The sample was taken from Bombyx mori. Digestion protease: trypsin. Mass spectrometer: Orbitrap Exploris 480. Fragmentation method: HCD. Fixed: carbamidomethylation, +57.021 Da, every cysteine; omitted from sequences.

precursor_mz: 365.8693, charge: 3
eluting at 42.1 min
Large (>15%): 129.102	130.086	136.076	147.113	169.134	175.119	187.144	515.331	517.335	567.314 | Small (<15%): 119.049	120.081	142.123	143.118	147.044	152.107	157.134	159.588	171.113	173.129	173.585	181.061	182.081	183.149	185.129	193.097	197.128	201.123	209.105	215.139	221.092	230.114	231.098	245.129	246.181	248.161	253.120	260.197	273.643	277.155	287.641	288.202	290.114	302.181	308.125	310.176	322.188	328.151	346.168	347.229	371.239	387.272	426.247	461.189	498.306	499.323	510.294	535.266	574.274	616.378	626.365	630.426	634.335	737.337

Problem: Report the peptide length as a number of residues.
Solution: 9 residues long.

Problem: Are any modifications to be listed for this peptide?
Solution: No, nothing to report.

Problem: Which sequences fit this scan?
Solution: HAHDLYLVK (0.99)

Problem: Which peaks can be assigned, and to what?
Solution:
  136.076 imm Y
  147.113 y1
  129.102 y1-H2O
  130.086 y1-NH3
  461.189 b4
  574.274 b5
  173.585 b3²⁺
  246.181 y2
  209.105 b2
  328.151 b3-H2O
  737.337 b6
  231.098 b4²⁺
  287.641 b5²⁺

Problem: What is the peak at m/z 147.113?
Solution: The peak at m/z 147.113 is the ion y1, which here means the last residue (K), charge 1+.

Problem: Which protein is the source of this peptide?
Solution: NEDD8-activating enzyme E1 regulatory subunit (101736100, A0A8R2ANG8), residues 389 to 397.